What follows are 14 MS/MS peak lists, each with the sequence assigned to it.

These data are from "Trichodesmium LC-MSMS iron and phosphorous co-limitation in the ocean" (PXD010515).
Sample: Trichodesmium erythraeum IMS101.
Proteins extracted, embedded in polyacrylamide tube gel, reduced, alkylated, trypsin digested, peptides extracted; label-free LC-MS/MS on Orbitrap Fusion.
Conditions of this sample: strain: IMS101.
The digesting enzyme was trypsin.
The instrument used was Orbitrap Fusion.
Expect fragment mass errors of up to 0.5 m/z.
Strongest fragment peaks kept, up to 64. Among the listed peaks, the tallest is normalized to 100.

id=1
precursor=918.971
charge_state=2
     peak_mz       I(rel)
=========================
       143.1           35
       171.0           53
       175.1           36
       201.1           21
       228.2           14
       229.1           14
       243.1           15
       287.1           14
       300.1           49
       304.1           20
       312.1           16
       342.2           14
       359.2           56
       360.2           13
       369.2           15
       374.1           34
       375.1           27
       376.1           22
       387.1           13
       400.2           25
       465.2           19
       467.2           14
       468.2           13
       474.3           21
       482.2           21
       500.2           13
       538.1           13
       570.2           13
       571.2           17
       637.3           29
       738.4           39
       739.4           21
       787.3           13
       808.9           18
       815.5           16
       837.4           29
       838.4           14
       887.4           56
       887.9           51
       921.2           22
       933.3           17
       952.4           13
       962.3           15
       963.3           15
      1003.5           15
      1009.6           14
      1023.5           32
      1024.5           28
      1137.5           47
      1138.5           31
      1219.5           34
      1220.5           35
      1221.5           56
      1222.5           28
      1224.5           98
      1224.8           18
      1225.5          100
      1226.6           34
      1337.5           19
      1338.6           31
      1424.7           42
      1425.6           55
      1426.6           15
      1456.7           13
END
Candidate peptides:
  GIEISISNGEVTYDLAR - 99%
Mods: none
Monoisotopic mass: 1835.9265 Da
From protein: Isocitrate dehydrogenase [NADP] (Tery_0071, Q11A94)
Marked peaks:
m/z 143.1: a2
m/z 171.0: b2
m/z 175.1: y1
m/z 228.2: y2-H2O
m/z 229.1: y2-NH3
m/z 300.1: b3
m/z 342.2: y3-NH3
m/z 359.2: y3
m/z 360.2: y3 13C
m/z 474.3: y4
m/z 482.2: b5-H2O
m/z 500.2: b5
m/z 637.3: y5
m/z 738.4: y6
m/z 739.4: y6 13C
m/z 837.4: y7
m/z 838.4: y7 13C
m/z 1023.5: y9
m/z 1137.5: y10
m/z 1138.5: y10 13C
m/z 1224.5: y11
m/z 1337.5: y12
m/z 1424.7: y13

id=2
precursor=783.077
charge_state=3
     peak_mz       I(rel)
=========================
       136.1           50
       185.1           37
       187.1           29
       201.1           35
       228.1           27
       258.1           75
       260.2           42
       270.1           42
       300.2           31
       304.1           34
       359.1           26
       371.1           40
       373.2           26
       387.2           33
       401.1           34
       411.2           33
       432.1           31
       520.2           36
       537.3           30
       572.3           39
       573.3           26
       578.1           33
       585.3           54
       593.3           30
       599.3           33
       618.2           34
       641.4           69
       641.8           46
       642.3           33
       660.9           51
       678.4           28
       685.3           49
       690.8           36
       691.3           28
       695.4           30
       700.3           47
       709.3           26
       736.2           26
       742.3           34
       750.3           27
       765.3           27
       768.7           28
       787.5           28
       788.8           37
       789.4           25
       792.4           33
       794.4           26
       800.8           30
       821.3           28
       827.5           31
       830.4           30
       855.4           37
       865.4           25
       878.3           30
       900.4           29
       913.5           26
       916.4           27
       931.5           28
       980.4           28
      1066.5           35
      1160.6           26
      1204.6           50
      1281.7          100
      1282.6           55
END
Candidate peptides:
  SSTIVMQTTHTGSETTLAQIIK - 90%
Mods: none
Monoisotopic mass: 2346.2101 Da
From protein: Heavy metal translocating P-type ATPase (Tery_1562, Q115I2)
Marked peaks:
m/z 187.1: y3++
m/z 260.2: y2
m/z 373.2: y3
m/z 572.3: y5
m/z 685.3: y6
m/z 700.3: y13++
m/z 750.3: y14++
m/z 800.8: y15++
m/z 865.4: y16++
m/z 931.5: b9-H2O
m/z 980.4: y18++
m/z 1160.6: y11

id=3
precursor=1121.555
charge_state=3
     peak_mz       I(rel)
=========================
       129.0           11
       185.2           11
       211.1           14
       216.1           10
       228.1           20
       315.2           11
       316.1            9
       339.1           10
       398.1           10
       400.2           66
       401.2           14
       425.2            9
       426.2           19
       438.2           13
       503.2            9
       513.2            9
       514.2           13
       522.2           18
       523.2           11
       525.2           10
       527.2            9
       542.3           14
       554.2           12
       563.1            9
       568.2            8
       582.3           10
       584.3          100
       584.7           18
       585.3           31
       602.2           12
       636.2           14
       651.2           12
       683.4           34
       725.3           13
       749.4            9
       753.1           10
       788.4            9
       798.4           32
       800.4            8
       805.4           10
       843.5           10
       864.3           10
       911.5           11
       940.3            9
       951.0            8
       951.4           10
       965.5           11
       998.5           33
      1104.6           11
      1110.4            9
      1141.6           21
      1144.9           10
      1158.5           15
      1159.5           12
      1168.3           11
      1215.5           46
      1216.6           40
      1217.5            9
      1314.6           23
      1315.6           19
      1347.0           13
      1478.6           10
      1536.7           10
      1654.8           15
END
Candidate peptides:
  VQTNVEVALSM(+15.99)YDKDPEIVGC(+57.02)SIDVPSPGVK - 90%
Mods: oxidation on M11 and carbamidomethylation on C21
Monoisotopic mass: 3361.6422 Da
From protein: Glycosyl transferase, family 2 (Tery_2707, Q111C8)
Marked peaks:
m/z 129.0: y1-H2O
m/z 211.1: b2-NH3
m/z 228.1: b2
m/z 400.2: y4
m/z 401.2: y4 13C
m/z 425.2: b4-H2O
m/z 426.2: b4-NH3
m/z 525.2: b5-NH3
m/z 542.3: b5
m/z 584.3: y6
m/z 683.4: y7
m/z 798.4: y8
m/z 911.5: y9
m/z 998.5: y10
m/z 1141.6: y11-NH3
m/z 1158.5: y11
m/z 1159.5: y11 13C
m/z 1215.5: y12
m/z 1216.6: y12 13C
m/z 1314.6: y13
m/z 1315.6: y13 13C
m/z 1347.0: y25++

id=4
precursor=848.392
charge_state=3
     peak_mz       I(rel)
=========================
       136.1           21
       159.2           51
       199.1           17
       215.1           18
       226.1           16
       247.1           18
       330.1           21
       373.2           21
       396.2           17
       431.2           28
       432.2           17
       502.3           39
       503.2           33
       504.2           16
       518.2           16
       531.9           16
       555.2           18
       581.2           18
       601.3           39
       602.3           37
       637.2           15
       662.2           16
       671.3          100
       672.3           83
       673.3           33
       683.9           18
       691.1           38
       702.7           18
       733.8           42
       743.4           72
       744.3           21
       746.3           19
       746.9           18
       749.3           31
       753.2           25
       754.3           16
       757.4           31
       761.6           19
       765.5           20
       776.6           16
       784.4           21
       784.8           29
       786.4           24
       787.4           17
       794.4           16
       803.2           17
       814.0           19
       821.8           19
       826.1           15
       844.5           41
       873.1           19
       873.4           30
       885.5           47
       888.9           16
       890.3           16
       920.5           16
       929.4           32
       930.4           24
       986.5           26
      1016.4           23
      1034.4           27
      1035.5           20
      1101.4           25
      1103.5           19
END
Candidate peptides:
  KGTDTMDVWFDSGSSWAAVAQQR - 99%
Mods: none
Monoisotopic mass: 2542.1547 Da
From protein: Isoleucine--tRNA ligase (ileS, Q10YK7)
Marked peaks:
m/z 159.2: Imm-W
m/z 431.2: y3
m/z 502.3: y4
m/z 601.3: y5
m/z 672.3: y6
m/z 673.3: y6 13C
m/z 743.4: y7
m/z 744.3: y7 13C
m/z 749.3: b7
m/z 929.4: y8
m/z 1016.4: y9 or b9-H2O
m/z 1034.4: b9
m/z 1035.5: b9 13C
m/z 1103.5: y10

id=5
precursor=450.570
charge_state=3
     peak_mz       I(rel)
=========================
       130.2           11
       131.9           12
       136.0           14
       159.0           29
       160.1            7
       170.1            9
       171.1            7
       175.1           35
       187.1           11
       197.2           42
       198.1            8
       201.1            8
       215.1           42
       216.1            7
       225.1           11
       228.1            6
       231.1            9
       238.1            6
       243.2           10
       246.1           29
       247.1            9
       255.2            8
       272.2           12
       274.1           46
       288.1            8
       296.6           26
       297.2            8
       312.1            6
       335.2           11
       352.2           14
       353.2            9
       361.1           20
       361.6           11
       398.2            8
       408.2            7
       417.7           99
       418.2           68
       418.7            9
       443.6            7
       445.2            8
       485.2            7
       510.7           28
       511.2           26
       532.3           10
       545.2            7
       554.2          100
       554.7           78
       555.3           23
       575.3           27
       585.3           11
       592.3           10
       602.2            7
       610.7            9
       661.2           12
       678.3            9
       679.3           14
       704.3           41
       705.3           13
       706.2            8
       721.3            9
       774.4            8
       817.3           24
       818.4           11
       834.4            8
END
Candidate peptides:
  ELSWLEFNRR - 99%
Mods: none
Monoisotopic mass: 1348.6888 Da
From protein: Polyphosphate kinase (ppk, Q116U7)
Marked peaks:
m/z 159.0: Imm-W
m/z 175.1: y1
m/z 215.1: a2
m/z 225.1: b2-H2O
m/z 243.2: b2
m/z 312.1: b3-H2O
m/z 361.1: y5++
m/z 417.7: y6++
m/z 445.2: y3
m/z 511.2: y7++
m/z 554.2: y8++
m/z 575.3: y4-NH3
m/z 592.3: y4
m/z 610.7: y9++
m/z 721.3: y5
m/z 834.4: y6

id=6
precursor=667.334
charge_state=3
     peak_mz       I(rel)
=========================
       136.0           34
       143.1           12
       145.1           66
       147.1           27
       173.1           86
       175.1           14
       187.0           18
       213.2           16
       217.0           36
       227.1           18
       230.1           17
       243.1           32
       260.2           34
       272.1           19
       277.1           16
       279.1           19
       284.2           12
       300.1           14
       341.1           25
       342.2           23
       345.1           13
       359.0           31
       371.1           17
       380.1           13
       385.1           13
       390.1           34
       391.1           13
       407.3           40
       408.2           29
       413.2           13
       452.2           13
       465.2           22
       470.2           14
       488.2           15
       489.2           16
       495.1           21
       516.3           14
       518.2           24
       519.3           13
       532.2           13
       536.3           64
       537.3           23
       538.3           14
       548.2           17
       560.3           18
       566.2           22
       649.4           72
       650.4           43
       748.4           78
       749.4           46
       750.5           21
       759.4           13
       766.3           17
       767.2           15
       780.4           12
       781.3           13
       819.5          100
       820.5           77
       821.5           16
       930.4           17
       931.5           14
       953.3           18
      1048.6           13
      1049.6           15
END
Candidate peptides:
  TAVSEYDADTQAVIEFLK - 99%
Mods: none
Monoisotopic mass: 1998.9786 Da
From protein: Carboxymethylenebutenolidase (Tery_0392, Q119G4)
Marked peaks:
m/z 136.0: Imm-Y
m/z 145.1: a2
m/z 147.1: y1
m/z 173.1: b2
m/z 243.1: y2-NH3
m/z 260.2: y2
m/z 272.1: b3
m/z 407.3: y3
m/z 470.2: b5-H2O
m/z 488.2: b5
m/z 518.2: b10-H2O++ or y4-H2O
m/z 536.3: y4
m/z 537.3: y4 13C
m/z 649.4: y5
m/z 748.4: y6
m/z 749.4: y6 13C
m/z 766.3: b7
m/z 819.5: y7
m/z 1048.6: y9

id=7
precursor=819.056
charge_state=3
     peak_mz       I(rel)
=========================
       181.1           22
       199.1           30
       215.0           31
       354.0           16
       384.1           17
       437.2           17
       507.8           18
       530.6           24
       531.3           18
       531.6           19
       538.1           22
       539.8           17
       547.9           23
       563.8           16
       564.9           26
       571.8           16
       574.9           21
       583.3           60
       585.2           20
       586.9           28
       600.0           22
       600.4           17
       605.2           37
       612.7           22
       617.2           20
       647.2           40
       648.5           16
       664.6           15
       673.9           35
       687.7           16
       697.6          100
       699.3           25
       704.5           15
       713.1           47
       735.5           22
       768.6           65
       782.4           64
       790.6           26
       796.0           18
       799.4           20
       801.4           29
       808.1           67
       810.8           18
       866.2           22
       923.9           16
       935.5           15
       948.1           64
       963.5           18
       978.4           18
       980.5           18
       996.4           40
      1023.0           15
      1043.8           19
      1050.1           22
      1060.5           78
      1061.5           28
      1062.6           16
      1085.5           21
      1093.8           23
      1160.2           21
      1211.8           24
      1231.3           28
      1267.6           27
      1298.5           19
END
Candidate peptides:
  EIEASQGQHISSQPTQSPIM(+15.99)DR - 90%
Mods: oxidation on M20
Monoisotopic mass: 2454.1445 Da
From protein: Phytanoyl-CoA dioxygenase (Tery_3102, Q10ZT9)
Marked peaks:
m/z 215.0: a2
m/z 437.2: y3
m/z 647.2: y5
m/z 963.5: y8 or y17++
m/z 980.5: b9
m/z 1060.5: y9
m/z 1061.5: y9 13C
m/z 1267.6: b12

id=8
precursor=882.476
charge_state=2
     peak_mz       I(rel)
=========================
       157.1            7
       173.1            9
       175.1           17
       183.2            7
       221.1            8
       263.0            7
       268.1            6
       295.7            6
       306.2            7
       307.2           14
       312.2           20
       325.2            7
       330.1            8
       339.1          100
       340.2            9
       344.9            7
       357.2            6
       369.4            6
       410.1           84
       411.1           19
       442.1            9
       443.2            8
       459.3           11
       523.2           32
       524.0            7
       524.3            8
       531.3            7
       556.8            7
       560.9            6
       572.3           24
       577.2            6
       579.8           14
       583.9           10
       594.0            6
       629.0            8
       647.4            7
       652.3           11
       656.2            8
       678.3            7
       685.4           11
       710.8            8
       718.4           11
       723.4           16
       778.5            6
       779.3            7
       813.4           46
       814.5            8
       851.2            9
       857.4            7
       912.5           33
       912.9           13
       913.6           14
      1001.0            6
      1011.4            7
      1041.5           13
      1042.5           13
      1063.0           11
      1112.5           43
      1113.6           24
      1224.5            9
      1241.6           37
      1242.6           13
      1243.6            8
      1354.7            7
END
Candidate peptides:
  (-17.03)-QVQALEAEVGAILFHR - 99%
Mods: cyclisation to pyroglutamate on the N-terminus
Monoisotopic mass: 1762.9366 Da
From protein: Transcriptional regulator, LysR family (Tery_4333, Q10WP9)
Marked peaks:
m/z 157.1: y1-H2O
m/z 175.1: y1
m/z 183.2: a2
m/z 312.2: y2
m/z 339.1: b3
m/z 410.1: b4
m/z 411.1: b4 13C
m/z 442.1: y3-NH3
m/z 459.3: y3
m/z 523.2: b5
m/z 556.8: y10++
m/z 572.3: y4
m/z 652.3: b6
m/z 685.4: y5
m/z 723.4: b7
m/z 813.4: y7
m/z 814.5: y7 13C
m/z 912.5: y8
m/z 1041.5: y9
m/z 1112.5: y10
m/z 1113.6: y10 13C
m/z 1224.5: y11-NH3
m/z 1241.6: y11
m/z 1242.6: y11 13C
m/z 1354.7: y12

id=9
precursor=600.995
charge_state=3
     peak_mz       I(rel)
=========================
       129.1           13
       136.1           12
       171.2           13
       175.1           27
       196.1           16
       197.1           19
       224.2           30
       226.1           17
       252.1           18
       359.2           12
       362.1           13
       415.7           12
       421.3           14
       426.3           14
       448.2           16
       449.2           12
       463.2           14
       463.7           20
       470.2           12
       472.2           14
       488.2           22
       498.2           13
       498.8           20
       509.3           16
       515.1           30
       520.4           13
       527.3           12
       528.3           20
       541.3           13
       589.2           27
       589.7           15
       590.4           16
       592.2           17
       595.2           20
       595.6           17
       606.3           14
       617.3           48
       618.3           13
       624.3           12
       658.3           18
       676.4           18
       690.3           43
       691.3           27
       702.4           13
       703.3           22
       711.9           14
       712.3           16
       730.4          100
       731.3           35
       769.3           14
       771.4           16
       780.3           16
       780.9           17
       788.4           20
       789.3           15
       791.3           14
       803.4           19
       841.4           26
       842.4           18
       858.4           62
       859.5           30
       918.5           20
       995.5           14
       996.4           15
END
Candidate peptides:
  QLHNLSIHQLEEIAR - 99%
Mods: none
Monoisotopic mass: 1799.9642 Da
From protein: 1-deoxy-D-xylulose-5-phosphate synthase (dxs, Q10ZY2)
Marked peaks:
m/z 175.1: y1
m/z 359.2: y3
m/z 362.1: b3-NH3
m/z 470.2: y4-H2O
m/z 472.2: b8++
m/z 488.2: y4
m/z 498.8: y8++
m/z 595.2: p-H2O+++
m/z 606.3: b5
m/z 617.3: y5
m/z 618.3: y5 13C
m/z 711.9: y12++
m/z 730.4: y6
m/z 731.3: y6 13C
m/z 780.3: y13++
m/z 788.4: b7-H2O
m/z 858.4: y7
m/z 859.5: y7 13C
m/z 995.5: y8

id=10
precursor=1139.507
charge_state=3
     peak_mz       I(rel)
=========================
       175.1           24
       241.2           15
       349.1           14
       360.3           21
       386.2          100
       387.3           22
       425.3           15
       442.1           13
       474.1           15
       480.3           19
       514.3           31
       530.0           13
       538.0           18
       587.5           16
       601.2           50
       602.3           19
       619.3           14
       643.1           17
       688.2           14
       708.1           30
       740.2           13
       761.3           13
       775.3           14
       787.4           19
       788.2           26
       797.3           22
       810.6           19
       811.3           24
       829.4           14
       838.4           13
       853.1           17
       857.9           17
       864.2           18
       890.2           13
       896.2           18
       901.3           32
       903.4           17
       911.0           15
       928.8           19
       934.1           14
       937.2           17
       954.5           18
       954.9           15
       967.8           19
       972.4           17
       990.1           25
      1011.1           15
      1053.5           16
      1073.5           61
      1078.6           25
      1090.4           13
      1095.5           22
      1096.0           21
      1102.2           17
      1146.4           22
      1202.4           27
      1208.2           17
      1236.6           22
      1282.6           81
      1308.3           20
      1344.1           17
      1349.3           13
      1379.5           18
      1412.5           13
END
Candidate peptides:
  TVYGAGYC(+57.02)LELPSNGSSTNNEETANWSQPNR - 90%
Mods: carbamidomethylation on C8
Monoisotopic mass: 3415.5011 Da
From protein: DNA-binding dual master transcriptional regulator RpaA (Tery_4937, Q10V72)
Marked peaks:
m/z 175.1: y1
m/z 386.2: y3
m/z 387.3: y3 13C
m/z 474.1: b5-H2O
m/z 514.3: y4
m/z 601.2: y5
m/z 602.3: y5 13C
m/z 787.4: y6
m/z 901.3: y7
m/z 972.4: y8
m/z 1073.5: y9
m/z 1095.5: y20++
m/z 1344.1: y24-H2O++

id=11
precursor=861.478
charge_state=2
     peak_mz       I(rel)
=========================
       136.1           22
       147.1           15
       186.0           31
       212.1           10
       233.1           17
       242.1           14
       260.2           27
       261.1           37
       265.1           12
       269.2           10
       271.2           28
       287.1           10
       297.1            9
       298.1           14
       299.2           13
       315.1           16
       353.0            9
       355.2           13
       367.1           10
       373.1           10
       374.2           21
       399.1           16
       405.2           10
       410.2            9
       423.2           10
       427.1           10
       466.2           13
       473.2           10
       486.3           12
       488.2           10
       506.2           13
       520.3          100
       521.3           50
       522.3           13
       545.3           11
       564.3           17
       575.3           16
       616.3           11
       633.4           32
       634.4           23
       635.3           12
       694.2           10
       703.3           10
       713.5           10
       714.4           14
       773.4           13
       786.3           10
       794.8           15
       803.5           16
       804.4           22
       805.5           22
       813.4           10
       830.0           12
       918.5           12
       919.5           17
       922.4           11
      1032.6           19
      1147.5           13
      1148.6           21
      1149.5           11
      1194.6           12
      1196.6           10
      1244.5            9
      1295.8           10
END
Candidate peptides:
  GGAIQTYIDGILPYLK - 99%
Mods: none
Monoisotopic mass: 1720.9400 Da
From protein: Glycosyl transferase, group 1 (Tery_3818, Q10Y12)
Marked peaks:
m/z 136.1: Imm-Y
m/z 147.1: y1
m/z 186.0: b3
m/z 242.1: y2-H2O
m/z 260.2: y2
m/z 271.2: a4
m/z 299.2: b4
m/z 405.2: y3-H2O
m/z 410.2: b5-NH3
m/z 423.2: y3
m/z 427.1: b5
m/z 520.3: y4
m/z 633.4: y5
m/z 786.3: b8-H2O
m/z 803.5: y7
m/z 804.4: b8
m/z 918.5: y8
m/z 919.5: b9
m/z 1194.6: y10
m/z 1295.8: y11

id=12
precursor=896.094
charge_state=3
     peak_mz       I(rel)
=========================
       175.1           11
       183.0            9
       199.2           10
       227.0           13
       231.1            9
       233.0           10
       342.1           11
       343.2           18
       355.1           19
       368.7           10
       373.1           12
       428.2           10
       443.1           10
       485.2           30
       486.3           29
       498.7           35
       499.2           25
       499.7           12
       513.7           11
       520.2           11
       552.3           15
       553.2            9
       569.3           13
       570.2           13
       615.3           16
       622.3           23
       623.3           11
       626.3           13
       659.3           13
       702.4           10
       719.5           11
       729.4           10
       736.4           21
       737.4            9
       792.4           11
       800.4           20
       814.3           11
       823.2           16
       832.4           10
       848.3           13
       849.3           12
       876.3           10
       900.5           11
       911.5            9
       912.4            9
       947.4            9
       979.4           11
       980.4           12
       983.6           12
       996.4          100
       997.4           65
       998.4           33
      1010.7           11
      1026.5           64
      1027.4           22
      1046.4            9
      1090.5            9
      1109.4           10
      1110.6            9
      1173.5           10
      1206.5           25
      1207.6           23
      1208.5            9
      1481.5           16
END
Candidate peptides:
  EENFFAHTLFDEPLPYNHGGPVR - 99%
Mods: none
Monoisotopic mass: 2685.2612 Da
From protein: Oxidoreductase, molybdopterin binding (Tery_2603, Q111M6)
Marked peaks:
m/z 175.1: y1
m/z 231.1: a2
m/z 355.1: b3-H2O
m/z 368.7: y7++
m/z 373.1: b3
m/z 428.2: y4
m/z 485.2: y5
m/z 498.7: y9++
m/z 520.2: b4
m/z 622.3: y6
m/z 623.3: y6 13C
m/z 659.3: y12-H2O++
m/z 736.4: y7
m/z 737.4: y7 13C
m/z 996.4: y9
m/z 997.4: y9 13C
m/z 1010.7: y18++
m/z 1109.4: y10
m/z 1206.5: y11
m/z 1207.6: y11 13C

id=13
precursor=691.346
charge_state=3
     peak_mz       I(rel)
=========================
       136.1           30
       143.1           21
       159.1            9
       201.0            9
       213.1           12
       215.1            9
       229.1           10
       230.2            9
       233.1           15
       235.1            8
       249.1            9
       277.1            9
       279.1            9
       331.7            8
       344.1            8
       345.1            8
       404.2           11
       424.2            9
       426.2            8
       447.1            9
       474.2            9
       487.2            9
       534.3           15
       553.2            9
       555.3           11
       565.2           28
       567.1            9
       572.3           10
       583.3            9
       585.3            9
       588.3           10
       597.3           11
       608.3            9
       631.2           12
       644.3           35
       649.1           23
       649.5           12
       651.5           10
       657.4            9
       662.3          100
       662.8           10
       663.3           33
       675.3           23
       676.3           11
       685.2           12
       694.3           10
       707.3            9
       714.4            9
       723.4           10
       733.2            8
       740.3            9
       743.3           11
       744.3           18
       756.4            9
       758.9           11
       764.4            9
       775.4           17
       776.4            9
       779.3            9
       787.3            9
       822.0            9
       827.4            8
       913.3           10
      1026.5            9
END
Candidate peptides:
  AVTDSLGVYDFEIPPGTYK - 90%
Mods: none
Monoisotopic mass: 2071.0150 Da
From protein: Cna B-type (Tery_3498, Q10YT6)
Marked peaks:
m/z 136.1: Imm-Y
m/z 143.1: a2
m/z 474.2: b5
m/z 565.2: y5
m/z 644.3: b7
m/z 649.5: b12++
m/z 662.3: y6
m/z 743.3: b8 or y13++
m/z 775.4: y7
m/z 776.4: y7 13C

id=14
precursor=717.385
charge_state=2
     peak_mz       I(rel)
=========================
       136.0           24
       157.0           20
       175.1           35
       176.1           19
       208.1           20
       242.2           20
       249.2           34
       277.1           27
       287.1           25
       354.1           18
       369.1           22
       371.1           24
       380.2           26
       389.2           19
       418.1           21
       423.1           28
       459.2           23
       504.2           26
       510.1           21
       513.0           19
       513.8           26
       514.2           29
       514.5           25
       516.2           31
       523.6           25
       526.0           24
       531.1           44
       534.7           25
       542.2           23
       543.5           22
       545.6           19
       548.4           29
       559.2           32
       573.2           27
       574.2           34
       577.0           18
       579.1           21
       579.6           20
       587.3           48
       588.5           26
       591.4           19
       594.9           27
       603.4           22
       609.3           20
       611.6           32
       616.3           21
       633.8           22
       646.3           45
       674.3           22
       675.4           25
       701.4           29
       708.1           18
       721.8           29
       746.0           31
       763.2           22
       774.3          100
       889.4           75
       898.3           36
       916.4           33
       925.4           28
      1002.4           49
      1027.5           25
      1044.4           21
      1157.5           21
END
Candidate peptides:
  IYLQNQSPETIK - 90%
Mods: none
Monoisotopic mass: 1432.7562 Da
From protein: Effector-associated domain-containing protein (Tery_1424, Q115V4)
Marked peaks:
m/z 136.0: Imm-Y
m/z 242.2: y2-H2O
m/z 249.2: a2
m/z 277.1: b2
m/z 587.3: y5
m/z 674.3: y6
m/z 916.4: y8
m/z 1027.5: y9-NH3
m/z 1044.4: y9
m/z 1157.5: y10 or b10-NH3